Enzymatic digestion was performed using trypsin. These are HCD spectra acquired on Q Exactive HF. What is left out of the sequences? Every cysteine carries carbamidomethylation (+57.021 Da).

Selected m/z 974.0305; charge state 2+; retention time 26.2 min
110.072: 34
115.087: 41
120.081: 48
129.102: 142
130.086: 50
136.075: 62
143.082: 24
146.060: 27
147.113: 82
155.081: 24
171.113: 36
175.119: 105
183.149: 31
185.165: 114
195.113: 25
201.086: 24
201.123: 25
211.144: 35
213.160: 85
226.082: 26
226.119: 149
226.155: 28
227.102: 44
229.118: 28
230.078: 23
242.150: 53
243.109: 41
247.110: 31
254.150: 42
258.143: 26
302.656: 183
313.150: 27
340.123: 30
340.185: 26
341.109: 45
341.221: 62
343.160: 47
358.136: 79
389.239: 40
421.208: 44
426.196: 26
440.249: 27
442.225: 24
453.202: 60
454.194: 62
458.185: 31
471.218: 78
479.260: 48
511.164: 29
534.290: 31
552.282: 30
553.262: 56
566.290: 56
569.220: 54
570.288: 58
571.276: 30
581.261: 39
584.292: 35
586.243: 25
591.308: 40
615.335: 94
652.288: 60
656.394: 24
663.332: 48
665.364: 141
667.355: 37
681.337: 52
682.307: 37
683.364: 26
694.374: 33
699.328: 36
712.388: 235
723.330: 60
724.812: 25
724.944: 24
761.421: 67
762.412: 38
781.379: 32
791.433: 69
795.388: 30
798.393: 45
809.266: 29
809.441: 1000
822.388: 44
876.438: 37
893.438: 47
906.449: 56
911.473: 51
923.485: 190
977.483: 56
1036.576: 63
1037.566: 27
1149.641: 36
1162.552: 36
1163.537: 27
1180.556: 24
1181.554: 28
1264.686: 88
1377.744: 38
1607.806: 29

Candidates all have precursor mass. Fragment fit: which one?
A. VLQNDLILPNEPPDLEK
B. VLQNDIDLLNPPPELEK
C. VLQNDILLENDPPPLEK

Candidate B.

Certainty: almost certain
Matched peaks: 147.113 y1; 389.239 y3; 615.335 y5; 712.388 y6; 809.441 y7; 923.485 y8; 1036.576 y9; 1149.641 y10; 1264.686 y11; 1377.744 y12; 213.160 b2; 341.221 b3; 570.288 b5; 683.364 b6; 798.393 b7; 911.473 b8; 129.102 y1-H2O; 130.086 y1-NH3; 258.143 y2-H2O; 694.374 y6-H2O; 791.433 y7-H2O; 906.449 y8-NH3; 552.282 b5-H2O; 553.262 b5-NH3; 665.364 b6-H2O; 781.379 b7-NH3; 185.165 a2; 195.113 internal PP; 201.123 internal DI-CO; 227.102 internal PE; 229.118 internal DI; 230.078 internal ND; 242.150 internal LQ; 243.109 internal QN; 340.185 internal PEL; 343.160 internal NDI; 358.136 internal QND; 421.208 internal PPPE; 458.185 internal NDID; 471.218 internal LQND; 534.290 internal PPPEL; 663.332 internal PPPELE